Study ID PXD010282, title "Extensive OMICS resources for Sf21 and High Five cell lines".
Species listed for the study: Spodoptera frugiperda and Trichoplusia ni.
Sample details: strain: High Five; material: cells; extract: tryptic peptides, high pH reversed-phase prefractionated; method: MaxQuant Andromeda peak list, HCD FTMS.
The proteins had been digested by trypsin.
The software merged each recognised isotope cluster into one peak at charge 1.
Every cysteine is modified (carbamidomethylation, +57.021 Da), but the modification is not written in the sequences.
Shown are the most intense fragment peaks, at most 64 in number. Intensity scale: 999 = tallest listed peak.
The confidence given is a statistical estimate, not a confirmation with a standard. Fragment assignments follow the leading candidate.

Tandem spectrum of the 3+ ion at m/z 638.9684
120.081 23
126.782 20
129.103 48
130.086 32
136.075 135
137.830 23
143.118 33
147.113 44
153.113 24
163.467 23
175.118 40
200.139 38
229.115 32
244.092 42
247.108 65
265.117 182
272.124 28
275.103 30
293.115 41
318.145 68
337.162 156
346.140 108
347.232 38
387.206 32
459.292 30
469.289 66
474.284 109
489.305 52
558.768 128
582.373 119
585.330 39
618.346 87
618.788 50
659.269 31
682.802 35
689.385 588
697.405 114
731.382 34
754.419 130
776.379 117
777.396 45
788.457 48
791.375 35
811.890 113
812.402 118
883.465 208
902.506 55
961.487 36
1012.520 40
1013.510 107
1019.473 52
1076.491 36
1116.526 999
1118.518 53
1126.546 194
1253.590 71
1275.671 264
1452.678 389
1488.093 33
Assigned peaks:
175.118,y1+ +R
474.284,y3+ +LW
731.382,y6+ +AAD
1019.473,y9+ +GAC
1116.526,y10+ +P
558.768,y10++
1253.590,y11+ +H
1452.678,y13+ +AQ
776.379,y14++ +V
811.890,y15++ +A
293.115,b2+ +EY
618.788,y11-NH3++
682.802,y12-NH3++
275.103,b2-H2O+
346.140,b3-H2O+
265.117,a2+
337.162,internal AQH
136.075,imm Y
Assignment: EYAVAQHPGACAADLWR [0.99]
Modifications: only the fixed ones; Chemical formula: C84H123N25O25S; Matched intensity: 47%; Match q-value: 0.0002; Observed mass: 1913.883 Da